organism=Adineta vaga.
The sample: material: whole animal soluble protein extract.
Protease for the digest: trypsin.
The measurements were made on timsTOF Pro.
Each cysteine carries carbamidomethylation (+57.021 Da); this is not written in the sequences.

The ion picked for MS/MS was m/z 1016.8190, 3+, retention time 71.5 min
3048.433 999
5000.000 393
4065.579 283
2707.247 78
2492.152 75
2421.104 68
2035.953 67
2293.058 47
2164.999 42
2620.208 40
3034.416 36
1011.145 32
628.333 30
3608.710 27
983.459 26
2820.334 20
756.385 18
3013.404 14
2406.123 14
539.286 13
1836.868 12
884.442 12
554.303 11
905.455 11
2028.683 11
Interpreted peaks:
- y4, 554.30
- y7 +STY, 905.46
- y15, 1836.87
- y17 +AQ, 2035.95
- y18 +E, 2165.00
- y19 +Q, 2293.06
- y23, 2707.25
- y24 +L, 2820.33
- b7, 756.39
- b8 +Q, 884.44
- prec-NH3+++, 1011.15
- prec, 3048.43
Plausible peptides:
#1 LDLNQATQEAQQCSDLLSQSTYHEIR (prob. 90%)
PTMs: only the fixed ones
Backbone bonds with an ion: 8 of 25